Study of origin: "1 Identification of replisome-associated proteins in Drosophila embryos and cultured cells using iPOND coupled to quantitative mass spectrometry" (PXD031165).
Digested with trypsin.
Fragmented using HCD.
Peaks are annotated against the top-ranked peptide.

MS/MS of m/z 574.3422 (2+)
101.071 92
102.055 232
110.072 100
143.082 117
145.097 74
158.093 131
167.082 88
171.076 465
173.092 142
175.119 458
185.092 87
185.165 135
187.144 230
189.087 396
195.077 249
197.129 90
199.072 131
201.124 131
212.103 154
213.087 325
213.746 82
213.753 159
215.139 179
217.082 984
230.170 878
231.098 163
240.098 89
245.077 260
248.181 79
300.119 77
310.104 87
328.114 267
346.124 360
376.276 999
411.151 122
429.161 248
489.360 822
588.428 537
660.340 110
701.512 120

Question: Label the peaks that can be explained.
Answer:
- y1, 376.28
- b2, 217.08
- whole tag, 230.17
- y2, 489.36
- y3, 588.43
- a2, 189.09
- b3, 346.12
- internal-ET-H2O, 213.09
- b3-H2O, 328.11
- internal-DE, 245.08
- b4-H2O, 429.16
- imm. E, 102.06
- internal-TI-CO, 187.14
- internal-TI, 215.14
- internal-ET, 231.10
- b2-H2O, 199.07
- y4, 701.51
- internal-TI-H2O, 197.13

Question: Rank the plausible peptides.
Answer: TDETIVLK[+229.1629], 99%

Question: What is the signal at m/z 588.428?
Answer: At m/z 588.428: y3, corresponding to the last 3 residues (VLK), charge 1+.